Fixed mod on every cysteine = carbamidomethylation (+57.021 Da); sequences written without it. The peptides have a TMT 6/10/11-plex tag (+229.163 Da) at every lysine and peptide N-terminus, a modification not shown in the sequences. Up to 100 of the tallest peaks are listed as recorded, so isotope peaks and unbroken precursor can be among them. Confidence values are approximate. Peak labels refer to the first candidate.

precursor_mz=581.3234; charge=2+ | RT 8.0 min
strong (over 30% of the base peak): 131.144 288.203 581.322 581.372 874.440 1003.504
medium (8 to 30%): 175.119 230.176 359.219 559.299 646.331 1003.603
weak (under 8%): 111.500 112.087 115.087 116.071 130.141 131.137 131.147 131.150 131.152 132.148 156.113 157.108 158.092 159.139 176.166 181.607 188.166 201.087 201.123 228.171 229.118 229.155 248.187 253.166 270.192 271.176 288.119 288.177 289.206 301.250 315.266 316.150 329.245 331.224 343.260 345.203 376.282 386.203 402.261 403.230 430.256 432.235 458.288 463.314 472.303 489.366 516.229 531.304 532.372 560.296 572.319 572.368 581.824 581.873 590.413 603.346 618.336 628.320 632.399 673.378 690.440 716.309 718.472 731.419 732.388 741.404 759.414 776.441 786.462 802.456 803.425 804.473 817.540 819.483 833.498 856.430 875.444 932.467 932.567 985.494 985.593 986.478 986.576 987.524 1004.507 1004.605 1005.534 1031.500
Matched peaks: 175.12 is y1 +R, 288.20 is y2 +L, 403.23 is y3 +D, 603.35 is y5 +SL, 732.39 is y6 +E, 803.43 is y7 +A, 359.22 is b1 +E, 430.26 is b2 +A, 559.30 is b3 +E, 646.33 is b4 +S, 759.41 is b5 +L, 874.44 is b6 +D, 987.52 is b7 +L, 157.11 is y1-H2O, 158.09 is y1-NH3, 270.19 is y2-H2O, 271.18 is y2-NH3, 386.20 is y3-NH3, 628.32 is b4-H2O, 741.40 is b5-H2O, 856.43 is b6-H2O, 331.22 is a1, 402.26 is a2, 531.30 is a3, 618.34 is a4, 731.42 is a5, 572.32 is parent-H2O^2, 581.32 is parent^2, 201.09 is internal AE, 201.12 is internal SL, 229.12 is internal LD, 288.12 is internal AES, 316.15 is internal SLD, 112.09 is immonium R-NH3, 130.14 is tag reporter, 131.14 is tag reporter, 131.14 is tag reporter, 131.15 is tag reporter, 131.15 is tag reporter, 289.21 is y2 M+1, 581.82 is parent^2 M+1, 875.44 is b6 M+1
Putative peptide: EAESLDLR
Conf.: high
PTMs: only the fixed ones | Calculated monoisotopic mass: 1160.6240 Da | Mass error: +7.1 ppm | Share of listed intensity explained: 71% | Bond coverage: 7 of 7 | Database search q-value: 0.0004 | Source protein: Translation initiation factor IF-2 (infB, P0A706) | Organism: Escherichia coli | Measured neutral mass: 1160.632 Da | Order taken from the database: none

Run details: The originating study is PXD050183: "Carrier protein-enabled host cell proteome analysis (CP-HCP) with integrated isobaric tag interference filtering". Biological source: Escherichia coli. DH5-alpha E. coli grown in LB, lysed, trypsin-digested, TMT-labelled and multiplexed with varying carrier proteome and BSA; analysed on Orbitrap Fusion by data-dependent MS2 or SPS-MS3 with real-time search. Conditions of this sample: strain: DH5-alpha; material: cell lysate digest; medium: LB broth. Peptides were generated by digestion with trypsin. MS2 spectra: HCD, acquired on Orbitrap Fusion.